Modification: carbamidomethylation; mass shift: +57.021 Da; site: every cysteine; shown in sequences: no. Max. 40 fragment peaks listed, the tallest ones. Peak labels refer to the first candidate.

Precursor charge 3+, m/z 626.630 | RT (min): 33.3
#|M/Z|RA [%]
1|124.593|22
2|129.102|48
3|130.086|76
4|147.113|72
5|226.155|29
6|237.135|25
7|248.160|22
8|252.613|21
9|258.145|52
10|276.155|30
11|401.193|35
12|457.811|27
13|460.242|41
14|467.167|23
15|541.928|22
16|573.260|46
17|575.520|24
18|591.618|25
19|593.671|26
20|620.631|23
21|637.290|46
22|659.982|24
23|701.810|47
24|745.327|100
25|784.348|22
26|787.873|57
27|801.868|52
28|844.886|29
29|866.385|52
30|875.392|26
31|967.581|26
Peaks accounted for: y1 +K 147.113; y2 +E 276.155; b6(2+) 401.193; b9(2+) +SQE 573.260; b10(2+) +Q 637.290; b11(2+) +E 701.810; b12(2+) +S 745.327; b13(2+) +L 801.868; b14(2+) +E 866.385; y1-18 129.102; y1-17 130.086; y2-18 258.145; b6-17 784.348; precursor-18(3+) 620.631
Candidate: (+43.01)-MRQRADSQEQESLEK (low, 50%)
Observed mass: 1876.868 Da

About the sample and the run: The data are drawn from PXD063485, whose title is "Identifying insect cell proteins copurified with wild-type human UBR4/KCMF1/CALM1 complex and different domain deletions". Sample source (organism): Trichoplusia ni. enzyme=trypsin. Tandem mass spectra were obtained on Orbitrap Exploris 480 by means of HCD fragmentation.